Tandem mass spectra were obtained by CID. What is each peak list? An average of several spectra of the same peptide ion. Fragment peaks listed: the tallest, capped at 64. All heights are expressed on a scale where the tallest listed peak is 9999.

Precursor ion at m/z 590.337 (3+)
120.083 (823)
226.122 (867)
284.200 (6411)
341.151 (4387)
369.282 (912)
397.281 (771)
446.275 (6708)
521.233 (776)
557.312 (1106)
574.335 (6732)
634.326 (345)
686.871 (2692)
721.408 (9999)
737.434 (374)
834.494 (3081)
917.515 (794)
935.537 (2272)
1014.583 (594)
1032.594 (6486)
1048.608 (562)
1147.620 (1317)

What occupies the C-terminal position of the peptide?
That is arginine (R).

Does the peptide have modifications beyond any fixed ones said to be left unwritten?
No modification to report.

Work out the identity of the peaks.
- imm. F, 120.083
- internal PQ, 226.122
- b3, 284.200
- internal PQD, 341.151
- b4, 397.281
- y4, 446.275
- y5-NH3, 557.312
- y5, 574.335
- y12++, 686.871
- y6, 721.408
- b7, 737.434
- b8, 834.494
- b9-H2O, 917.515
- b9, 935.537
- y9-H2O, 1014.583
- y9, 1032.594
- b10, 1048.608
- y10, 1147.620

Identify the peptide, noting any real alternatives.
LGIIPQDPTLFQGTIR (prob. 99%)

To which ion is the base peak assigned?
That peak, m/z 721.408, is y6: the last 6 residues (FQGTIR), charge 1+.

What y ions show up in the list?
y4, y5, y6, y9, y10 and y12.

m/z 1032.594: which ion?
m/z 1032.594 = y9; the last 9 residues (PTLFQGTIR), charge 1+.

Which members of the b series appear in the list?
b3, b4, b7, b8, b9 and b10.